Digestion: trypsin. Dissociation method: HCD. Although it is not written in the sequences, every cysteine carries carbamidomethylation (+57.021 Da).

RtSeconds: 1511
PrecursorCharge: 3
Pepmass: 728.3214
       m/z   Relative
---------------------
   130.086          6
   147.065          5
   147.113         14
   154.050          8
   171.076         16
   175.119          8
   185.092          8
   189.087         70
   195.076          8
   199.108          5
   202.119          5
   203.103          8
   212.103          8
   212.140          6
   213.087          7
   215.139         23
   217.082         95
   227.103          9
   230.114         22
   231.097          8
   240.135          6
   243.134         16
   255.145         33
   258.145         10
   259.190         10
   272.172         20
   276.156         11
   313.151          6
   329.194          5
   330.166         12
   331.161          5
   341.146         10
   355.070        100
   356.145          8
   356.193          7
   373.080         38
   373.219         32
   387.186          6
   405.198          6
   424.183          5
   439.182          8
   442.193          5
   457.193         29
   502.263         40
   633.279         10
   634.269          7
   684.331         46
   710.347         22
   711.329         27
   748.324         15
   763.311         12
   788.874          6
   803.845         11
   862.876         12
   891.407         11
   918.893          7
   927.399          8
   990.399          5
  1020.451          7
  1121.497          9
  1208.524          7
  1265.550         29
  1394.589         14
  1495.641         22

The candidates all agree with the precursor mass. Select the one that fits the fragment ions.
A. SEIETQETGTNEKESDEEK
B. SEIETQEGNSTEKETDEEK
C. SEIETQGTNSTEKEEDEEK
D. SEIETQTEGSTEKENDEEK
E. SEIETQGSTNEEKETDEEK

D, peptide SEIETQTEGSTEKENDEEK. Matched b and y ions per candidate: 13 for A, 10 for B, 10 for C, 19 for D and 10 for E.

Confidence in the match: 99%
Ion assignments: y1-NH3 at 130.09; y1 at 147.11; a2 at 189.09; y3++ at 203.10; b2 at 217.08; y2-H2O at 258.15; y2 at 276.16; TQT-H2O internal at 313.15; b3 at 330.17; TQT internal at 331.16; y3-H2O at 387.19; y3 at 405.20; y11++ at 633.28; y5 at 634.27; y13++ at 748.32; y6 at 763.31; y14-NH3++ at 803.85; y15++ at 862.88; y7 at 891.41; y16-NH3++ at 918.89; y16++ at 927.40; y8 at 1020.45; y9 at 1121.50; y10 at 1208.52; y11 at 1265.55; y12 at 1394.59; y13 at 1495.64